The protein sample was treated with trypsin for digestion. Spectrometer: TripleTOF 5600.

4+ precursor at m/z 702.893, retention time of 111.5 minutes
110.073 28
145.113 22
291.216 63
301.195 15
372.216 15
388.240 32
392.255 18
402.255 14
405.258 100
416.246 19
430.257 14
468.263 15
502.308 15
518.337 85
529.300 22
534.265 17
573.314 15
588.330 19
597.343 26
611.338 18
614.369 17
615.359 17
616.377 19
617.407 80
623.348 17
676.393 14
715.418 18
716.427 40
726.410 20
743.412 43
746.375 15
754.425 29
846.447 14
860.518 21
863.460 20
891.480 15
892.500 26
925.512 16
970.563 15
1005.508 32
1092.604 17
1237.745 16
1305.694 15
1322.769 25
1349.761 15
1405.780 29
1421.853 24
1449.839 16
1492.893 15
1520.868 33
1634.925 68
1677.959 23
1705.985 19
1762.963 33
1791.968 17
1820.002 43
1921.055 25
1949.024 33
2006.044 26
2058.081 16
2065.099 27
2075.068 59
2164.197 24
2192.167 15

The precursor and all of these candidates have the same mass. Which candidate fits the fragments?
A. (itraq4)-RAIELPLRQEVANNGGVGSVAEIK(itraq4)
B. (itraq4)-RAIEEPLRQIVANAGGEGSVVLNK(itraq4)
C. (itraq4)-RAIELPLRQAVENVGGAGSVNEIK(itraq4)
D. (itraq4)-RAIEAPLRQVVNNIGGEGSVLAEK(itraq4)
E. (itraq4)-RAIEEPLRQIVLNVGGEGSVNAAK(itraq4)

Select B ((itraq4)-RAIEEPLRQIVANAGGEGSVVLNK(itraq4)). Matched b and y ions by option: 5 for A, 15 for B, 3 for C, 3 for D and 5 for E.

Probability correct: 99%
What each peak is: y1 = 291.22, b5²⁺ = 372.22, y6²⁺ = 402.26, y2 = 405.26, b7-H2O²⁺ = 468.26, y3 = 518.34, b15³⁺ = 588.33, b4-NH3 = 597.34, b4 = 614.37, y4 = 617.41, a5 = 715.42, b11-H2O²⁺ = 716.43, b5 = 743.41, y7 = 860.52, b8-NH3 = 1092.60, a11 = 1421.85, b11 = 1449.84, a12 = 1492.89, b12 = 1520.87, b13 = 1634.93, b14 = 1705.99, b15 = 1762.96, b16 = 1820.00, a17 = 1921.06, b17 = 1949.02, b18 = 2006.04, b19-H2O = 2075.07, b20 = 2192.17